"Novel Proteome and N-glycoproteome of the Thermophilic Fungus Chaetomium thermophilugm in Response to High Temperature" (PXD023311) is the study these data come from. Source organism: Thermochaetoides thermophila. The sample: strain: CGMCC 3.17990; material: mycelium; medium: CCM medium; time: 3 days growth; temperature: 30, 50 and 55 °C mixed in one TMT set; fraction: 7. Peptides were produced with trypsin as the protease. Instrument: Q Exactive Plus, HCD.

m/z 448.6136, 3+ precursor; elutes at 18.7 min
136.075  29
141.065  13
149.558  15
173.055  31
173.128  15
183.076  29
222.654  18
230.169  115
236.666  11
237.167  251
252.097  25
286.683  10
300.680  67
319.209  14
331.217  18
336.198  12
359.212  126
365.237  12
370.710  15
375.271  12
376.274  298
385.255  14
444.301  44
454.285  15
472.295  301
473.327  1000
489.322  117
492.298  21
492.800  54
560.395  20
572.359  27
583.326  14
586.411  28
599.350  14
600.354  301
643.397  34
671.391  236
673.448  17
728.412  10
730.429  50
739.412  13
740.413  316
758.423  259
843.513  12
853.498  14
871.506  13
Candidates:
1) (tmt)-EIQASLPK(tmt) (99%)
Molecular formula: C55[13C]8H108N12[15N]2O17
Calculated mass: 1342.8226 Da
Precursor error: -2.7 ppm
Backbone bonds with an ion: 7 of 7
Precursor neutral mass: 1342.819 Da
Residues whose order the peaks leave open: none
Assignments: 473.327 [y2] | 740.413 [b5-H2O] | 600.354 [b3] | 472.295 [b2] | 376.274 [y1] | 758.423 [b5] | 237.167 [y2²⁺] | 671.391 [b4] | 359.212 [b1] | 230.169 [tag ion] | 730.429 [a5] | 444.301 [a2] | 643.397 [a4] | 586.411 [y3] | 572.359 [a3] | 331.217 [a1] | 673.448 [y4] | 454.285 [b2-H2O] | 583.326 [b3-NH3] | 853.498 [b6-H2O] | 871.506 [b6] | 843.513 [a6]